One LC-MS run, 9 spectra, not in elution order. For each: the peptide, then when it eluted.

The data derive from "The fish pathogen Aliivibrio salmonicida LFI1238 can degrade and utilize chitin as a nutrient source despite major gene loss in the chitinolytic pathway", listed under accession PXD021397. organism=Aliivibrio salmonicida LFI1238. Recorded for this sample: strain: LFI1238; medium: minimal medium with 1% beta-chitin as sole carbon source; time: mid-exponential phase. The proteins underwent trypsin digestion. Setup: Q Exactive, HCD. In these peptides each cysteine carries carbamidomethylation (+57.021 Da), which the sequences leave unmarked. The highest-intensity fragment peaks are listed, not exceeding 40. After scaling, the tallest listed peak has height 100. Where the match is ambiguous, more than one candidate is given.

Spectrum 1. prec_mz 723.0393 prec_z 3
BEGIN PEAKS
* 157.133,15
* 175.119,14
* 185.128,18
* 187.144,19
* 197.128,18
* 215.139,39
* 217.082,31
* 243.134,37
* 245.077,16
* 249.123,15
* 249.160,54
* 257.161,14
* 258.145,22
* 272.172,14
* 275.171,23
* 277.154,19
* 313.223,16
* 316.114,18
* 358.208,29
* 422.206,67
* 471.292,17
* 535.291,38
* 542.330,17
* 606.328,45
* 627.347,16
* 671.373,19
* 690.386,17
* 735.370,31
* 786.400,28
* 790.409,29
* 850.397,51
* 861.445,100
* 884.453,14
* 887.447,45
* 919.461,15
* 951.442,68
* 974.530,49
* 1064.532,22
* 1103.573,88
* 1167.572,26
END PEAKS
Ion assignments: int AI-28 at 157.133, int AI at 185.128, int IT-28 at 187.144, int IT-18 at 197.128, int IT at 215.139, int TD at 217.082, int IE at 243.134, int DE at 245.077, y2-18 at 257.161, y2-17 at 258.145, y2 at 275.171, b5-17^2+ at 277.154, b3 at 313.223, int DEA at 316.114, y3-64 at 358.208, y3 at 422.206, y4-64 at 471.292, y4 at 535.291, y5-64 at 542.330, y5 at 606.328, b6 at 627.347, y6-64 at 671.373, y6 at 735.370, y7-64 at 786.400, b7 at 790.409, y7 at 850.397, b8 at 861.445, y8-64 at 887.447, y8 at 951.442, b9 at 974.530, y9 at 1064.532, b10 at 1103.573
Interpretation: KAIEQGYALEITDEALM[Oxidation]QK (confident)
Retention time: 35.5 min

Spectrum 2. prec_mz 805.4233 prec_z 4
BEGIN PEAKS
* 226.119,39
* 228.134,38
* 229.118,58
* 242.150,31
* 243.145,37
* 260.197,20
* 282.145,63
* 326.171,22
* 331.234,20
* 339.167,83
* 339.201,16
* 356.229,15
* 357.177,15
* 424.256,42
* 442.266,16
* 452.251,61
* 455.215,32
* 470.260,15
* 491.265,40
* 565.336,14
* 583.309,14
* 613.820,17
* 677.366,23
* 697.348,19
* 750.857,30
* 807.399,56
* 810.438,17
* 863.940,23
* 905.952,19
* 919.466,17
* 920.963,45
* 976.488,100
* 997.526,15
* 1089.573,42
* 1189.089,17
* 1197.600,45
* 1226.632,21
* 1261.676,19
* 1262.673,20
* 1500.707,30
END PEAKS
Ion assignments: int LN at 228.134, b2 at 229.118, int AGL at 242.150, int NK at 243.145, y2 at 260.197, b3-18 at 282.145, int PVE at 326.171, y3 at 331.234, b4-18 at 339.167, int LNK at 356.229, b4 at 357.177, a5 at 442.266, b5-18 at 452.251, int PVEE at 455.215, b5 at 470.260, y4 at 491.265, b6-18 at 565.336, y12^2+ at 613.820, y6 at 677.366, y14^2+ at 750.857, y15^2+ at 807.399, y16^2+ at 863.940, y9 at 919.466, y17^2+ at 920.963, y10 at 976.488, y28^3+ at 997.526, y11 at 1089.573, y22-17^2+ at 1189.089, y22^2+ at 1197.600, y12 at 1226.632, b12-18 at 1261.676, b12-17 at 1262.673, y14 at 1500.707
Interpretation: EVAGLLNKPVEEVNIINCHLGNGASVCAIK (confident)
Retention time: 40.9 min

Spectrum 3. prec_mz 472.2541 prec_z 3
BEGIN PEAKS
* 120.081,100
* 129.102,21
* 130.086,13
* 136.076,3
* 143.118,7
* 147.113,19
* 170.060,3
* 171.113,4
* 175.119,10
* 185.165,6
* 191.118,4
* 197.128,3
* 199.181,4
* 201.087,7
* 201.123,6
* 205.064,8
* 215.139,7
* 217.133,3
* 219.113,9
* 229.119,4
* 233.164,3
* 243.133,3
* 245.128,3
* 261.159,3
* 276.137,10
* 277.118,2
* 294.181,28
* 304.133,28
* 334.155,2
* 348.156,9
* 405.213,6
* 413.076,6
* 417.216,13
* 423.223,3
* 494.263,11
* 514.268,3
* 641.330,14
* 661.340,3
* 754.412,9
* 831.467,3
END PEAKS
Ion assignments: imm. F at 120.081, y1-18 at 129.102, y1-17 at 130.086, y1 at 147.113, int FA-28 at 191.118, int AE at 201.087, b2 at 205.064, int PF-28 at 217.133, int FA at 219.113, int FL-28 at 233.164, int PF at 245.128, int FL at 261.159, a3 at 276.137, int EF at 277.118, y2 at 294.181, b3 at 304.133, int FAE at 348.156, y3-18 at 405.213, b4 at 417.216, y3 at 423.223, y4 at 494.263, b5 at 514.268, y5 at 641.330, b6 at 661.340, y6 at 754.412
Interpretation: M[Oxidation]GVLPFLFAEFK (confident)
Retention time: 60.7 min

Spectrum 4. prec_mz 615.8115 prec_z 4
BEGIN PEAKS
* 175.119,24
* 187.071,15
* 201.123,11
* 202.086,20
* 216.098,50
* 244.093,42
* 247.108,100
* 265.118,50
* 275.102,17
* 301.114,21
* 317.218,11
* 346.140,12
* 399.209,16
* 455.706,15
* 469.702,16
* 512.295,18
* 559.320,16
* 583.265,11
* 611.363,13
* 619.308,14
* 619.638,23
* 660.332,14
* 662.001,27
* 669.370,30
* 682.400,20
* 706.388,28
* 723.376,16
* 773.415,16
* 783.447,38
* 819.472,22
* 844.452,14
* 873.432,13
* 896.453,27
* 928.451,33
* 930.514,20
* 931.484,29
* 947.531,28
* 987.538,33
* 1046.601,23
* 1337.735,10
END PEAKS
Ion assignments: a2 at 265.118, b2-18 at 275.102, y3 at 317.218, b3-18 at 346.140, y5 at 559.320, y16^3+ at 619.308, y16^3+ isotope at 619.638, y17^3+ at 662.001, y12^2+ at 669.370, y6 at 706.388, y19^3+ at 723.376, y7 at 819.472, y16-64^2+ at 896.453, y16^2+ at 928.451, y8 at 947.531, y9 at 1046.601, y12 at 1337.735
Interpretation: EYAIKPM[Oxidation]NCPGHVQIFNQGLK (confident)
Retention time: 25.3 min

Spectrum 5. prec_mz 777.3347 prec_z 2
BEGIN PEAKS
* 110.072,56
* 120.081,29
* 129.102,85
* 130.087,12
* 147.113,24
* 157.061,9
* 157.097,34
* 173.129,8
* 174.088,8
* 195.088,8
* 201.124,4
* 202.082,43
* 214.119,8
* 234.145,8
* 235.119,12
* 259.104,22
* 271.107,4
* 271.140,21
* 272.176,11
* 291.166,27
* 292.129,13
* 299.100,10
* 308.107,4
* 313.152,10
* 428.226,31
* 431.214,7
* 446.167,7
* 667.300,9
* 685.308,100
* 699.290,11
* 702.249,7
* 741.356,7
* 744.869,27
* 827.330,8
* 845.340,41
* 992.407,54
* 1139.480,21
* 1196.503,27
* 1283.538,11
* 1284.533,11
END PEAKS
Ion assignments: imm. H at 110.072, imm. F at 120.081, a2 at 129.102, y1-17 at 130.087, y1 at 147.113, b2 at 157.097, int NS-28 at 174.088, int HG at 195.088, int NS at 202.082, int VN at 214.119, y2 at 234.145, int NSG at 259.104, b3 at 271.140, y3 at 291.166, int SGF at 292.129, int FC at 308.107, y4 at 428.226, y6-18 at 667.300, y6 at 685.308, y12^2+ at 699.290, y7-18 at 827.330, y7 at 845.340, y8 at 992.407, y9 at 1139.480, y10 at 1196.503, y11 at 1283.538, y11 isotope at 1284.533
Interpretation: GVNSGFFCPCHGSK (confident)
Retention time: 18.8 min

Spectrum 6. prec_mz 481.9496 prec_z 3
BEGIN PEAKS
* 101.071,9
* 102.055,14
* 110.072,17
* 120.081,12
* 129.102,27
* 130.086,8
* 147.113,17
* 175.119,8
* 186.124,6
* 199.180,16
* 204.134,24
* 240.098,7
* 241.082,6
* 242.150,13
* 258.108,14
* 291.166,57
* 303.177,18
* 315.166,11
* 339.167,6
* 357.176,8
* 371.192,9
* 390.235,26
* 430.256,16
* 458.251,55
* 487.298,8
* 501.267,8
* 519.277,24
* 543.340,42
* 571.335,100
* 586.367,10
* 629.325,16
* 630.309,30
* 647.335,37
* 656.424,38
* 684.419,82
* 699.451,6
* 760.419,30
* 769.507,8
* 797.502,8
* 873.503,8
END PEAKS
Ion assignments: imm. Q at 101.071, imm. E at 102.055, imm. F at 120.081, y1-18 at 129.102, y1-17 at 130.086, y1 at 147.113, y2-18 at 186.124, y2 at 204.134, int QE-18 at 240.098, int IQ at 242.150, int QE at 258.108, y3 at 291.166, y6-18^2+ at 315.166, int QEV-18 at 339.167, int QEV at 357.176, int IQE at 371.192, y4 at 390.235, a4 at 430.256, b4 at 458.251, y5-18 at 501.267, y5 at 519.277, a5 at 543.340, b5 at 571.335, y6-18 at 629.325, y6-17 at 630.309, y6 at 647.335, a6 at 656.424, b6 at 684.419, y7 at 760.419, a7 at 769.507, b7 at 797.502, y8 at 873.503
Interpretation: RGPFLLIQEVSGK (confident)
Retention time: 33.8 min

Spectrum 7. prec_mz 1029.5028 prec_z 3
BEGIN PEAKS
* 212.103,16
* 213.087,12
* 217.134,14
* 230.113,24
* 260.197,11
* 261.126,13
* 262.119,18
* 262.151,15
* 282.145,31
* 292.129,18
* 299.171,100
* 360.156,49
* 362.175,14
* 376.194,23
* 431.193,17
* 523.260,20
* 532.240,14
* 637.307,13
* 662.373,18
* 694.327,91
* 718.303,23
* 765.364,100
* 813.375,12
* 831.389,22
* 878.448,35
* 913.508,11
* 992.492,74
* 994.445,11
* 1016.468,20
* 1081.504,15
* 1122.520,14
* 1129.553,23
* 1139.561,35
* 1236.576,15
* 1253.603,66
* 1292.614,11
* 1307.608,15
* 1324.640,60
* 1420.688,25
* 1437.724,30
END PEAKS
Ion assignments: int QT-18 at 212.103, int QT at 230.113, int NF at 262.119, y2 at 262.151, b3-17 at 282.145, int YQ at 292.129, b3 at 299.171, int PFD at 360.156, y3 at 376.194, int PFDA at 431.193, y4 at 523.260, int PFDAT at 532.240, y5 at 637.307, y6 at 694.327, y7 at 765.364, b8-17 at 813.375, y8 at 878.448, y9 at 992.492, b10 at 1016.468, b11 at 1129.553, y10 at 1139.561, y11-17 at 1236.576, y11 at 1253.603, b12 at 1292.614, y12-17 at 1307.608, y12 at 1324.640, y13 at 1437.724
Interpretation: QGIPFDATGELYQTQLANFNLAGNFNSR (confident)
Retention time: 60.9 min

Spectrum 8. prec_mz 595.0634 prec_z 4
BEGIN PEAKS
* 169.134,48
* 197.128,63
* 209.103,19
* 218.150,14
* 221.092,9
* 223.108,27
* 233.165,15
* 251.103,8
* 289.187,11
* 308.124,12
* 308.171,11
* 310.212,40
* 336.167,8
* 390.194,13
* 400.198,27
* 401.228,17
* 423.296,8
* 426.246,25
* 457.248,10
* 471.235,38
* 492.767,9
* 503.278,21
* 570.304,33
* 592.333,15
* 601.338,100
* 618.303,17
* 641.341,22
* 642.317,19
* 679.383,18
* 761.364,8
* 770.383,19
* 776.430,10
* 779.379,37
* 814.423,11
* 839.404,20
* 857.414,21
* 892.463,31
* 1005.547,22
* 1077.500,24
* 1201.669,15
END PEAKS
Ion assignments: int VP-28 at 169.134, int VP at 197.128, int HA at 209.103, y2 at 218.150, int YG at 221.092, int SY-28 at 223.108, int SY at 251.103, y3 at 289.187, int SYG at 308.124, int VHA at 308.171, int PVI at 310.212, y7^2+ at 390.194, b3 at 400.198, y11^3+ at 401.228, int PVIL at 423.296, y4 at 426.246, b4 at 471.235, y9^2+ at 503.278, b5 at 570.304, y11-18^2+ at 592.333, y11^2+ at 601.338, b6 at 641.341, y6 at 642.317, y13^2+ at 679.383, y7-18 at 761.364, b7 at 770.383, y7 at 779.379, b8-18 at 839.404, b8 at 857.414, y8 at 892.463, y9 at 1005.547, b10 at 1077.500, y11 at 1201.669
Interpretation: YVHAVAESYGVPVILHTDHAAK (confident)
Retention time: 24.3 min

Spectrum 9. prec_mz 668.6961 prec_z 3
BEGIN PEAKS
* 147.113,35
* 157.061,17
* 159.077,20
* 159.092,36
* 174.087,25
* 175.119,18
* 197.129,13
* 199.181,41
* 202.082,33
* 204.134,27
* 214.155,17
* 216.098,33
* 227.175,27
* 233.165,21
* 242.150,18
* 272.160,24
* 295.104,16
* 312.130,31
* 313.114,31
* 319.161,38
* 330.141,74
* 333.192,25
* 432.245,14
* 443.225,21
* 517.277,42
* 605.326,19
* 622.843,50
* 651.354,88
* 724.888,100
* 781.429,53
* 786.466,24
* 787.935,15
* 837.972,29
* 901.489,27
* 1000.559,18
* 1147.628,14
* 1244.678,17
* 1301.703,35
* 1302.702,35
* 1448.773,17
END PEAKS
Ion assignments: y1 at 147.113, imm. W at 159.092, a2 at 174.087, int LL-28 at 199.181, b2 at 202.082, int QL-28 at 214.155, int SQ at 216.098, int LL at 227.175, int QL at 242.150, b3-18 at 312.130, b3-17 at 313.114, b3 at 330.141, y2 at 333.192, b4 at 443.225, y4 at 517.277, y10^2+ at 622.843, y11^2+ at 651.354, y12^2+ at 724.888, y13^2+ at 781.429, y6 at 786.466, y14^2+ at 837.972, y7 at 901.489, y8 at 1000.559, y9 at 1147.628, y10 at 1244.678, y11 at 1301.703, y11 isotope at 1302.702, y12 at 1448.773
Interpretation: NSQLLFGPFVDRLPSWK (confident)
Retention time: 51.1 min